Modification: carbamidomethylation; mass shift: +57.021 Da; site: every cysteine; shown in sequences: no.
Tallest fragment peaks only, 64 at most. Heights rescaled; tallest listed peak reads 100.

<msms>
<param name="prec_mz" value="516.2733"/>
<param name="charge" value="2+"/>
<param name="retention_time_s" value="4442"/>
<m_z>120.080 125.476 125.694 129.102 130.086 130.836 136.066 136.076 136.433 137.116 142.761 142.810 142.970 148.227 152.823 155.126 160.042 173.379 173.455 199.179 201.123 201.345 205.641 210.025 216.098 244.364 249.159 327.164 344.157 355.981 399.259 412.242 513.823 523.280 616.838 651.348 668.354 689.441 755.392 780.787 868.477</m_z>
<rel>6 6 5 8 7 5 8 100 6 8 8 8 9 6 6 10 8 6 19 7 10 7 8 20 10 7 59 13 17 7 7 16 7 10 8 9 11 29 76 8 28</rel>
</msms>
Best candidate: YLSQQWAK[Label:13C(6)15N(2)]
Probability correct: 99%
Formula: C42[13C]6H70N10[15N]2O13
Monoisotopic mass: 1030.5327 Da
Error: -0.7 ppm
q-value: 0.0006
Taxon: Homo sapiens
Precursor neutral mass: 1030.532 Da
Assignments: 155.126 is y1; 412.242 is y3; 668.354 is y5; 755.392 is y6; 868.477 is y7; 137.116 is y1-H2O; 523.280 is y4-NH3; 249.159 is a2; 201.123 is int(LS); 216.098 is int(SQ); 344.157 is int(SQQ); 136.076 is immonium Y

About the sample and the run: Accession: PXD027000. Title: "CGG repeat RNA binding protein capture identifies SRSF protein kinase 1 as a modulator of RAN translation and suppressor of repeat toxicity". Organism(s): Homo sapiens. Sample details: strain: HEK293T; material: cells; extract: FLAG pull-down of PP7-tagged RNA. Protease used: trypsin. Measured on Orbitrap Fusion (HCD).